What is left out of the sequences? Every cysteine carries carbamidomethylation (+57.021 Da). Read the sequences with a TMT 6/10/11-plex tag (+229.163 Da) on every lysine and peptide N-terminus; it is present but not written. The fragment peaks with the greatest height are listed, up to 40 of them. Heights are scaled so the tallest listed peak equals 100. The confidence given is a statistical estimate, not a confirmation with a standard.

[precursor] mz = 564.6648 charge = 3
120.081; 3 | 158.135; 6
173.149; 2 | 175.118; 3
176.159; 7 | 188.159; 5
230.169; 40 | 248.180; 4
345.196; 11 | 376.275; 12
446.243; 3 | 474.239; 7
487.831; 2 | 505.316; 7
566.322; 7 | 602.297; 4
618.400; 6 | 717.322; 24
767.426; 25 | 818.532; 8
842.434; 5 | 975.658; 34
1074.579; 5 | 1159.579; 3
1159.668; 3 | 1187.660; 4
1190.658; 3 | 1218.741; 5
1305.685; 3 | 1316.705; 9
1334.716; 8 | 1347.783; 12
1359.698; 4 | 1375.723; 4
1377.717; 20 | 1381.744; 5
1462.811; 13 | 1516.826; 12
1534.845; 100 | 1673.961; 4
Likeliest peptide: DEQDKLEK
P(correct): 0.99
Runners-up: none
Chemical formula: C65[13C]12H129N14[15N]3O24; Mass error: +0.9 ppm; Intensity explained: 42%; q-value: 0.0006; Protein: L-type lectin-like domain-containing protein (NEMVEDRAFT_v1g129670, A7SS96); Species: Nematostella vectensis; Neutral mass: 1690.973 Da; Order not shown by the fragments: none
What each peak is:
120.081; 3 [?] | 158.135; 6 [?]
173.149; 2 [?] | 175.118; 3 [?]
176.159; 7 [?] | 188.159; 5 [?]
230.169; 40 [whole tag] | 248.180; 4 [?]
345.196; 11 [b1] | 376.275; 12 [y1]
446.243; 3 [a2] | 474.239; 7 [b2]
487.831; 2 [?] | 505.316; 7 [y2]
566.322; 7 [?] | 602.297; 4 [b3]
618.400; 6 [y3] | 717.322; 24 [b4]
767.426; 25 [?] | 818.532; 8 [?]
842.434; 5 [?] | 975.658; 34 [y4]
1074.579; 5 [b5] | 1159.579; 3 [?]
1159.668; 3 [a6] | 1187.660; 4 [b6]
1190.658; 3 [?] | 1218.741; 5 [y6]
1305.685; 3 [?] | 1316.705; 9 [b7]
1334.716; 8 [?] | 1347.783; 12 [y7]
1359.698; 4 [?] | 1375.723; 4 [?]
1377.717; 20 [?] | 1381.744; 5 [?]
1462.811; 13 [?] | 1516.826; 12 [?]
1534.845; 100 [?] | 1673.961; 4 [?]

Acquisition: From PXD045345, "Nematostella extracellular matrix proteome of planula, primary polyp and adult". The analysed material came from Nematostella vectensis. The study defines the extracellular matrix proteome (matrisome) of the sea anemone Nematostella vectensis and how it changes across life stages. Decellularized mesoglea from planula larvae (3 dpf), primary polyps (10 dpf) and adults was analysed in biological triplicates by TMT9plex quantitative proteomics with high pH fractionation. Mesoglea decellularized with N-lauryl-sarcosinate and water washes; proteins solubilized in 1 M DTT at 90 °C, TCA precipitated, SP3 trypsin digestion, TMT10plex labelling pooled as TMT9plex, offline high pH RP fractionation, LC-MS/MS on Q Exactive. Conditions of this sample: material: decellularized mesoglea (extracellular matrix). Digestion was done with trypsin. Recorded on Q Exactive.